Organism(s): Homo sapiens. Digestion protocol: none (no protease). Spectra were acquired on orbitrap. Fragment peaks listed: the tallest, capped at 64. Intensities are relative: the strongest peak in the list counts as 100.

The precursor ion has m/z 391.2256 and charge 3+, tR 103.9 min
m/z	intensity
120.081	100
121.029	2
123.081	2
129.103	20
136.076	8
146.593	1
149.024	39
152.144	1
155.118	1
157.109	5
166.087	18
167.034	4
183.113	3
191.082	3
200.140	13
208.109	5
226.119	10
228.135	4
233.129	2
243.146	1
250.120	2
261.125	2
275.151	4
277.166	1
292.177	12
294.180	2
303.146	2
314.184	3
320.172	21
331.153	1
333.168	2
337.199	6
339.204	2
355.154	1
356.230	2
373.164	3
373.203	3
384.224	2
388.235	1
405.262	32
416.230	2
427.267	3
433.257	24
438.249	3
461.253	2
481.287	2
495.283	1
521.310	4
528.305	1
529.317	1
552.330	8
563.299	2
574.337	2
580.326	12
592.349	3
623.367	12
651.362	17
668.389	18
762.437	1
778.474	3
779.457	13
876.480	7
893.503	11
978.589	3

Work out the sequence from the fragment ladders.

Precursor: m/z 391.2256; charge: 3+; neutral mass: 1170.655 Da.

Series: y; read from: C-terminus; start: water plus a proton (19.018):
y1 166.087: +147.069 = F
y(n) 521.310: +355.223 = a gap, left open
y(n) 592.349: +71.039 = A
From the last y ion to the whole peptide (MH+): 579.31 = a gap, left open

Start at 1.007 (a proton) and follow the b series from the N-terminus:
b2 320.172: +319.165 = a gap that may be R + Y (this step gives no order)
b3 433.257: +113.085 = L/I
b4 580.326: +147.069 = F
b5 651.362: +71.036 = A
b6 779.457: +128.095 = K
b7 893.503: +114.046 = N
End of the b ladder to MH+ - H2O: 260.15 = a gap that may be F + L/I (this step gives no order)

From b 893.503, y 166.087 and the neutral mass: 113.08 = L/I

So far the sequence reads [319.165 Da]LFAKNLF, with masses in place of the unread parts. Leu and Ile weigh the same, so both are written L.

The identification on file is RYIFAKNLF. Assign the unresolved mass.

319.165: RY, 319.164 by calculation
The peptide's calculated mass is 1170.655 Da.

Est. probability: 0.99
Peak annotations: 120.08 is imm(F), 136.08 is imm(Y), 166.09 is y1, 200.14 is int AK, 228.14 is int NL, 243.15 is int KN, 292.18 is a2, 303.15 is b2-NH3, 314.18 is int AKN, 320.17 is b2, 356.23 is int KNL, 405.26 is a3, 416.23 is b3-NH3, 427.27 is int AKNL, 433.26 is b3, 438.25 is b7-H2O(2+), 461.25 is int FAKN, 495.28 is b8-NH3(2+), 521.31 is y4, 552.33 is a4, 563.30 is b4-NH3, 580.33 is b4, 592.35 is y5, 623.37 is a5, 651.36 is b5, 762.44 is b6-NH3, 779.46 is b6, 876.48 is b7-NH3, 893.50 is b7